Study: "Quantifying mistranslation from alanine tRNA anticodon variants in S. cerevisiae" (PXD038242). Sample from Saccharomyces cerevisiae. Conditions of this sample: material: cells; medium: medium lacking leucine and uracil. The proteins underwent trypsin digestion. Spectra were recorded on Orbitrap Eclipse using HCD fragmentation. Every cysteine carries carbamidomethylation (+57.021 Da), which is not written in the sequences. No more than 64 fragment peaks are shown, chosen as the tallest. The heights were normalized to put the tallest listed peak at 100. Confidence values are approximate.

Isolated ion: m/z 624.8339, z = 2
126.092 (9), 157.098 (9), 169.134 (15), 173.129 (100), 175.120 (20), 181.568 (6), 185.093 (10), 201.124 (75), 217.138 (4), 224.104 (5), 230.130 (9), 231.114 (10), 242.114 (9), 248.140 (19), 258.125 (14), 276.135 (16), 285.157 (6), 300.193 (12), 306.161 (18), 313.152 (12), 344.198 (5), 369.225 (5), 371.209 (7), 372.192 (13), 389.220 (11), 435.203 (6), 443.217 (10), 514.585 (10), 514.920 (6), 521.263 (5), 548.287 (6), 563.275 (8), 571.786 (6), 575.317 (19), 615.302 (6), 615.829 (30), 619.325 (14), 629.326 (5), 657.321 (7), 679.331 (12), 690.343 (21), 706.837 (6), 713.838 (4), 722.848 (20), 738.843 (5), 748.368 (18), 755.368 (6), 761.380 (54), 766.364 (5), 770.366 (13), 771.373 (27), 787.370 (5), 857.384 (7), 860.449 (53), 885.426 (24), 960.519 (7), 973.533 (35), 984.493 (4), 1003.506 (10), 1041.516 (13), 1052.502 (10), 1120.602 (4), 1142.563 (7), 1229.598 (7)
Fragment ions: 175.120 = y1 | 575.317 = y5 | 690.343 = y6 | 761.380 = y7 | 860.449 = y8 | 973.533 = y9 | 1120.602 = y10 | 276.135 = b2 | 389.220 = b3 | 258.125 = b2-18 | 371.209 = b3-18 | 372.192 = b3-17 | 657.321 = b6-17 | 248.140 = a2 | 615.829 = precursor-18^2+
Plausible peptides:
#1 QFIVADTAIDR (0.99)
PTMs: none | Molecular formula: C55H89N15O18 | Monoisotopic mass: 1247.6510 Da | Explained intensity: 35% | Bonds covered: 7 of 10 | Source protein: Protein-lysine N-methyltransferase EFM1 (EFM1, P38732) | Protein's organism: Saccharomyces cerevisiae | Neutral mass: 1247.653 Da | Residues the ladder does not order: T7-D10